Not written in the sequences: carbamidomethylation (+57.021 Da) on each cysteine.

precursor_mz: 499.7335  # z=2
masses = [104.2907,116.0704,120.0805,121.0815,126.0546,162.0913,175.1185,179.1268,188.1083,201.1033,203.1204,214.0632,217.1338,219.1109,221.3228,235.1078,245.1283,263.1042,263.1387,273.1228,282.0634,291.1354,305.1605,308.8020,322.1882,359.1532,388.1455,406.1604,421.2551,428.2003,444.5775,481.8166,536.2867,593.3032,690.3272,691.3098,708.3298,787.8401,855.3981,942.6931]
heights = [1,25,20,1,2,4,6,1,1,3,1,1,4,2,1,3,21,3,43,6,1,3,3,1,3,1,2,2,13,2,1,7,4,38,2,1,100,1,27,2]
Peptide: [Acetyl]-TFDGDVFR
Chance of being right: 99%
Runners-up: none close
Modified residues: acetylation on the N-terminus | Formula: C45H63N11O15 | Theoretical neutral mass: 997.4505 Da | Precursor error: +1.9 ppm | Matched intensity: 83% | Precursor neutral mass: 997.452 Da | Order not fixed by the main ion series: none
What each peak is: 116.0704 [a1]; 120.0805 [immonium F]; 175.1185 [y1]; 235.1078 [FD-CO internal]; 263.1042 [FD internal]; 263.1387 [a2]; 273.1228 [b2-H2O]; 291.1354 [b2]; 305.1605 [y2-NH3]; 322.1882 [y2]; 388.1455 [b3-H2O]; 406.1604 [b3]; 421.2551 [y3]; 428.2003 [y7++]; 536.2867 [y4]; 593.3032 [y5]; 691.3098 [y6-NH3]; 708.3298 [y6]; 855.3981 [y7]

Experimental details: The sample is from Homo sapiens. Digested with trypsin. Dissociation method: HCD.